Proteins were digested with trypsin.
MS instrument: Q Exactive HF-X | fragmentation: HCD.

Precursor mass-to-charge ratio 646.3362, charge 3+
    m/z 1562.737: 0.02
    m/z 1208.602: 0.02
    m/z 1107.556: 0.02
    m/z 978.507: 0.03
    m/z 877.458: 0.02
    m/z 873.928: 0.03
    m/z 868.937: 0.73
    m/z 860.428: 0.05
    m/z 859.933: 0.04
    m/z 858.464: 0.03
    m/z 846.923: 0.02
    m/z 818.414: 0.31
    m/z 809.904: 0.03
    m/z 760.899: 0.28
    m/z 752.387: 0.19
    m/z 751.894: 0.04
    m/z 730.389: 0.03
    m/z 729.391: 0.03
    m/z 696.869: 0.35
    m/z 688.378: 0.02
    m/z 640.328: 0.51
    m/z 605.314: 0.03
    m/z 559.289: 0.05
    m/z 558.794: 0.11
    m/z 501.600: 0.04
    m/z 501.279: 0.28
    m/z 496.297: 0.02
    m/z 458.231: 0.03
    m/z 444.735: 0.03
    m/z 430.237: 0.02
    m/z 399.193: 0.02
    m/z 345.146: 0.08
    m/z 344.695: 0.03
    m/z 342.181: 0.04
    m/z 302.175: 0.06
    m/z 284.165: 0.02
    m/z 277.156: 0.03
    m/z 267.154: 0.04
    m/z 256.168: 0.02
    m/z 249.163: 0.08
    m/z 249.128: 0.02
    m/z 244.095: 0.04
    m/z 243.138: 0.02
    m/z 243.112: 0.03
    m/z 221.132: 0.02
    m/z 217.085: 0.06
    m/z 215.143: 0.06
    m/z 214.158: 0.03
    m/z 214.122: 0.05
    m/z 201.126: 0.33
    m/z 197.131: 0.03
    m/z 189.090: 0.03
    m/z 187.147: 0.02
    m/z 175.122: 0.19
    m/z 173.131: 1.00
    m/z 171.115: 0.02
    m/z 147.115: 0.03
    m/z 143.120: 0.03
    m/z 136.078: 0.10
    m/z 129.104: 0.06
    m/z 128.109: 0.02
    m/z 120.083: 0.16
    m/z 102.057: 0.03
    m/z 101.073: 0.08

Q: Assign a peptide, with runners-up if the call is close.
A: SLTDQLYDLAEERLDR
Certainty: firm
Other candidates: -

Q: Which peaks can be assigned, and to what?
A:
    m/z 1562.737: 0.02 [?]
    m/z 1208.602: 0.02 [?]
    m/z 1107.556: 0.02 [?]
    m/z 978.507: 0.03 [?]
    m/z 877.458: 0.02 [?]
    m/z 873.928: 0.03 [?]
    m/z 868.937: 0.73 [y(14)^2]
    m/z 860.428: 0.05 [y(14)-17^2]
    m/z 859.933: 0.04 [y(14)-18^2]
    m/z 858.464: 0.03 [?]
    m/z 846.923: 0.02 [?]
    m/z 818.414: 0.31 [y(13)^2]
    m/z 809.904: 0.03 [y(13)-17^2]
    m/z 760.899: 0.28 [y(12)^2]
    m/z 752.387: 0.19 [y(12)-17^2]
    m/z 751.894: 0.04 [y(12)-18^2]
    m/z 730.389: 0.03 [?]
    m/z 729.391: 0.03 [?]
    m/z 696.869: 0.35 [y(11)^2]
    m/z 688.378: 0.02 [y(5)]
    m/z 640.328: 0.51 [y(10)^2]
    m/z 605.314: 0.03 [?]
    m/z 559.289: 0.05 [?]
    m/z 558.794: 0.11 [y(9)^2]
    m/z 501.600: 0.04 [?]
    m/z 501.279: 0.28 [y(8)^2]
    m/z 496.297: 0.02 [?]
    m/z 458.231: 0.03 [int. LTDQ]
    m/z 444.735: 0.03 [y(7)^2]
    m/z 430.237: 0.02 [?]
    m/z 399.193: 0.02 [b(4)-18]
    m/z 345.146: 0.08 [int. TDQ]
    m/z 344.695: 0.03 [y(5)^2]
    m/z 342.181: 0.04 [?]
    m/z 302.175: 0.06 [b(3)]
    m/z 284.165: 0.02 [b(3)-18]
    m/z 277.156: 0.03 [?]
    m/z 267.154: 0.04 [?]
    m/z 256.168: 0.02 [?]
    m/z 249.163: 0.08 [?]
    m/z 249.128: 0.02 [?]
    m/z 244.095: 0.04 [int. DQ]
    m/z 243.138: 0.02 [?]
    m/z 243.112: 0.03 [?]
    m/z 221.132: 0.02 [?]
    m/z 217.085: 0.06 [int. TD]
    m/z 215.143: 0.06 [int. LT]
    m/z 214.158: 0.03 [?]
    m/z 214.122: 0.05 [?]
    m/z 201.126: 0.33 [b(2)]
    m/z 197.131: 0.03 [int. LT-18]
    m/z 189.090: 0.03 [int. TD-28]
    m/z 187.147: 0.02 [int. LT-28]
    m/z 175.122: 0.19 [y(1)]
    m/z 173.131: 1.00 [a(2)]
    m/z 171.115: 0.02 [?]
    m/z 147.115: 0.03 [?]
    m/z 143.120: 0.03 [?]
    m/z 136.078: 0.10 [imm(Y)]
    m/z 129.104: 0.06 [?]
    m/z 128.109: 0.02 [?]
    m/z 120.083: 0.16 [?]
    m/z 102.057: 0.03 [imm(E)]
    m/z 101.073: 0.08 [imm(Q)]

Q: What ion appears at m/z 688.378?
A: That's y(5) at m/z 688.378, in other words the last 5 residues (ERLDR), charge 1+.

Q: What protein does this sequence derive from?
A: DNA translocase FtsK (MX635_03805, A0AAW8R980, Carnobacterium divergens), residues 433 to 448 (other genes whose proteins hold it: 1).

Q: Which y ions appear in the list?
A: y1, y5, y7, y8, y9, y10, y11, y12, y13 and y14.